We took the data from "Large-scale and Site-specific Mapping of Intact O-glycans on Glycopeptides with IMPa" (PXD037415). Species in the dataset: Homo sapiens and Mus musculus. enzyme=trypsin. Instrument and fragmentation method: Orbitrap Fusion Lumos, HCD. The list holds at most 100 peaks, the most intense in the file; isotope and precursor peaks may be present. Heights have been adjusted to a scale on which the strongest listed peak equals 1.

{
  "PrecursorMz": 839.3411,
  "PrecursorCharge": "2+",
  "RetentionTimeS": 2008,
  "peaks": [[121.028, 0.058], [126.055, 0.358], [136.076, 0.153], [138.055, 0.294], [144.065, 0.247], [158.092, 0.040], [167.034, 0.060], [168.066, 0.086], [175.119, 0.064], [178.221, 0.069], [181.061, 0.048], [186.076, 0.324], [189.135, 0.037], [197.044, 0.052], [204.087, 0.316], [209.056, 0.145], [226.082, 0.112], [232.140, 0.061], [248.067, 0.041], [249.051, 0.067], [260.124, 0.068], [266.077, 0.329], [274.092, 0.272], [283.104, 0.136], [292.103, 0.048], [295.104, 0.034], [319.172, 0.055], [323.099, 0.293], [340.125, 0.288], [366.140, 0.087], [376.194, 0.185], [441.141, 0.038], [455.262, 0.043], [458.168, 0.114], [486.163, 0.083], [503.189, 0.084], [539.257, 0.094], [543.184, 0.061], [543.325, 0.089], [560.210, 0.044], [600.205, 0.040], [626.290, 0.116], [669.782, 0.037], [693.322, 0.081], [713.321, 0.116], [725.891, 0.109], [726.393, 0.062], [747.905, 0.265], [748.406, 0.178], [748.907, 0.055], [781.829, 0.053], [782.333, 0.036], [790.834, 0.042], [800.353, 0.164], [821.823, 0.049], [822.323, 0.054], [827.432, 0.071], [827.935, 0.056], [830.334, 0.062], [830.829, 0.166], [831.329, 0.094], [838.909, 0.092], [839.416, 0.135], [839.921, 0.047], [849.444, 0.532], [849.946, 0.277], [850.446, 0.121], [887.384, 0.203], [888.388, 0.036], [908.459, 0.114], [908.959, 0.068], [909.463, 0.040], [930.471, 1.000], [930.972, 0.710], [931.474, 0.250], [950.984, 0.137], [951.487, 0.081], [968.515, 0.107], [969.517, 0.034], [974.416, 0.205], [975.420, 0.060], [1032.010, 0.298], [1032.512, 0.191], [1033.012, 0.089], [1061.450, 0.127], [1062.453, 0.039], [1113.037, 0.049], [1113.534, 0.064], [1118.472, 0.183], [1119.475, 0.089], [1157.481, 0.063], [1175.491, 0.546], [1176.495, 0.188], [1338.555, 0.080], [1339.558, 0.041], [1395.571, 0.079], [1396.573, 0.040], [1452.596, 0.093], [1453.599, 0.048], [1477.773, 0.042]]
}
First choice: N(-17.03)QGGYGGSSSSSSYGSGR - low, 50% / NQ(-17.03)GGYGGSSSSSSYGSGR - very low, 25%
Peaks accounted for under the best match: 175.119: y1, 232.140: y2, 319.172: y3, 376.194: y4, 539.257: y5, 626.290: y6, 713.321: y7, 800.353: y8, 887.384: y9, 974.416: y10, 1061.450: y11, 1118.472: y12, 1175.491: y13, 1338.555: y14, 669.782: y14(2+), 1395.571: y15, 1452.596: y16, 790.834: y17(2+), 226.082: b2, 283.104: b3, 340.125: b4, 503.189: b5, 560.210: b6, 158.092: y1-17, 1157.481: y13-18, 781.829: y17-18(2+), 209.056: b2-17, 266.077: b3-17, 323.099: b4-17, 486.163: b5-17, 543.184: b6-17, 600.205: b7-17, 830.334: precursor-18(2+), 830.829: precursor-17(2+), 136.076: Y immonium, 782.333: y17-18(2+) iso1, 831.329: precursor-17(2+) iso1, 888.388: y9 iso1, 975.420: y10 iso1, 1062.453: y11 iso1, 1119.475: y12 iso1, 1176.495: y13 iso1, 1339.558: y14 iso1, 1396.573: y15 iso1, 1453.599: y16 iso1